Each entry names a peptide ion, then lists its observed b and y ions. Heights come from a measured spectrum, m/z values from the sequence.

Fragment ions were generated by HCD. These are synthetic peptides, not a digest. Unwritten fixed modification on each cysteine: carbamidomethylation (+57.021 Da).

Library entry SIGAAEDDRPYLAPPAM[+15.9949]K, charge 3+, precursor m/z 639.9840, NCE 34
147.113 (40) "y1"
201.123 (9) "b2"
258.145 (26) "b3"
329.182 (3) "b4"
400.219 (3) "b5"
588.270 (100) "b11^2+"
644.289 (1) "b7"
644.812 (34) "b12^2+"
728.857 (39) "b14^2+"
759.867 (13) "y13^2+"
795.385 (1) "y14^2+"
812.902 (11) "b16^2+"
886.420 (3) "b17^2+"
1288.617 (4) "b12"

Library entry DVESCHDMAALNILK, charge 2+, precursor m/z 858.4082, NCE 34
147.113 (77) "y1"
215.103 (34) "b2"
260.197 (58) "y2"
344.145 (21) "b3"
373.281 (15) "y3"
558.708 (15) "b10^2+"
563.308 (13) "y10^2+"
600.408 (13) "y5"
671.445 (12) "y6"
686.839 (16) "y12^2+"
728.267 (11) "b6"
728.813 (8) "b13^2+"
742.482 (17) "y7"
751.361 (16) "y13^2+"
843.294 (35) "b7"
873.523 (14) "y8"
974.334 (32) "b8"
988.550 (32) "y9"
1045.371 (55) "b9"
1116.408 (100) "b10"
1125.609 (17) "y10"
1229.493 (43) "b11"
1285.639 (14) "y11"
1343.536 (65) "b12"
1456.620 (13) "b13"

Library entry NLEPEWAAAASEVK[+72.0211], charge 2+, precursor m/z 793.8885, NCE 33
228.134 (60) "b2"
357.177 (44) "b3"
534.277 (10) "y4"
605.314 (14) "y5"
615.804 (14) "y11^2+"
676.351 (18) "y6"
747.388 (27) "y7"
818.425 (35) "y8"
1004.505 (34) "y9"
1230.600 (100) "y11"
1359.643 (19) "y12"

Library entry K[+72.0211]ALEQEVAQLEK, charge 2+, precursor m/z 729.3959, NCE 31
147.113 (68) "y1"
272.160 (100) "b2"
276.155 (29) "y2"
385.245 (65) "b3"
386.198 (12) "b6^2+"
389.239 (22) "y3"
517.298 (15) "y4"
535.280 (7) "b9^2+"
588.335 (16) "y5"
629.338 (1) "y11^2+"
687.404 (30) "y6"
771.388 (23) "b6"
816.446 (38) "y7"
870.457 (10) "b7"
944.505 (18) "y8"
1069.552 (6) "b9"
1073.547 (43) "y9"
1182.636 (4) "b10"
1186.631 (47) "y10"
1257.668 (9) "y11"
1311.679 (4) "b11"

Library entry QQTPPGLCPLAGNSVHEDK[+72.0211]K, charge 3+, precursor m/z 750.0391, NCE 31
147.113 (54) "y1"
257.124 (80) "b2"
347.229 (81) "y2"
358.172 (48) "b3"
364.682 (37) "y5^2+"
414.217 (5) "y6^2+"
455.225 (3) "b4"
457.733 (10) "y7^2+"
462.256 (27) "y3"
514.754 (2) "y8^2+"
543.265 (25) "y9^2+"
578.783 (27) "y10^2+"
591.298 (43) "y4"
609.299 (21) "b6"
635.325 (16) "y11^2+"
683.852 (100) "y12^2+"
722.383 (29) "b7"
728.357 (69) "y5"
827.426 (11) "y6"
829.409 (3) "b16^2+"
848.920 (15) "y15^2+"
882.414 (8) "b8"
893.931 (4) "b17^2+"
897.446 (1) "y16^2+"
914.458 (19) "y7"
945.973 (2) "y17^2+"
979.467 (1) "b9"
1028.501 (12) "y8"
1085.522 (44) "y9"
1156.559 (40) "y10"
1220.609 (16) "b12"
1269.643 (17) "y11"
1366.696 (62) "y12"

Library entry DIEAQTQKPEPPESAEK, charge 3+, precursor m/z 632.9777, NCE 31
147.113 (95) "y1"
229.118 (100) "b2"
276.155 (25) "y2"
358.161 (41) "b3"
379.190 (23) "y7^2+"
429.198 (22) "b4"
434.225 (14) "y4"
492.238 (4) "y9^2+"
556.285 (25) "y10^2+"
563.267 (10) "y5"
620.314 (1) "y11^2+"
660.320 (10) "y6"
670.838 (13) "y12^2+"
732.354 (1) "b13^2+"
734.868 (3) "y13^2+"
757.373 (81) "y7"
770.386 (35) "y14^2+"
834.907 (88) "y15^2+"
886.415 (1) "y8"
891.449 (3) "y16^2+"
914.458 (2) "b8"
983.468 (64) "y9"
1111.563 (4) "y10"
1140.553 (4) "b10"
1340.669 (3) "y12"
1463.701 (3) "b13"

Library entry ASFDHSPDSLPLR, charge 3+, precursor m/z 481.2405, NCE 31
159.076 (29) "b2"
175.119 (34) "y1"
193.132 (21) "y3^2+"
249.674 (2) "y4^2+"
279.619 (1) "b5^2+"
288.203 (10) "y2"
323.135 (1) "b6^2+"
385.256 (100) "y3"
399.229 (3) "y7^2+"
429.175 (2) "b8^2+"
442.745 (5) "y8^2+"
472.691 (4) "b9^2+"
498.340 (7) "y4"
511.275 (15) "y9^2+"
529.233 (1) "b10^2+"
558.231 (2) "b5"
568.788 (5) "y10^2+"
585.372 (23) "y5"
642.323 (12) "y11^2+"
645.263 (12) "b6"
685.839 (20) "y12^2+"
700.399 (10) "y6"
742.315 (1) "b7"
797.452 (36) "y7"
857.342 (5) "b8"
884.484 (19) "y8"
944.374 (9) "b9"
1021.543 (1) "y9"
1057.458 (1) "b10"

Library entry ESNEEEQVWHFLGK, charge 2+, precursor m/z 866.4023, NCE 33
147.113 (31) "y1"
204.134 (100) "y2"
217.082 (11) "b2"
317.218 (49) "y3"
331.125 (23) "b3"
460.167 (22) "b4"
464.287 (87) "y4"
572.301 (8) "y9^2+"
589.210 (14) "b5"
601.346 (88) "y5"
636.822 (4) "y10^2+"
718.253 (7) "b6"
758.365 (7) "y12^2+"
787.425 (97) "y6"
801.881 (7) "y13^2+"
846.311 (9) "b7"
886.493 (42) "y7"
945.380 (8) "b8"
1014.552 (31) "y8"
1131.459 (3) "b9"
1143.595 (55) "y9"
1268.518 (13) "b10"
1272.637 (45) "y10"
1401.680 (17) "y11"
1415.586 (13) "b11"
1515.723 (7) "y12"
1528.670 (6) "b12"
1585.692 (3) "b13"

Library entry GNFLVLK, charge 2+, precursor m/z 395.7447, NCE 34
147.113 (100) "y1"
172.072 (6) "b2"
260.197 (15) "y2"
359.265 (7) "y3"
472.349 (5) "y4"
619.418 (2) "y5"

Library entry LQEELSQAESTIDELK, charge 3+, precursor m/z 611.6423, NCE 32
147.113 (27) "y1"
242.150 (60) "b2"
252.637 (5) "y4^2+"
260.197 (14) "y2"
371.193 (29) "b3"
389.239 (13) "y3"
500.235 (57) "b4"
504.266 (37) "y4"
613.319 (31) "b5"
617.350 (39) "y5"
718.398 (26) "y6"
805.430 (100) "y7"
828.410 (19) "b7"
899.447 (19) "b8"
934.473 (39) "y8"
1005.510 (52) "y9"
1028.490 (5) "b9"
1133.568 (8) "y10"
1220.600 (1) "y11"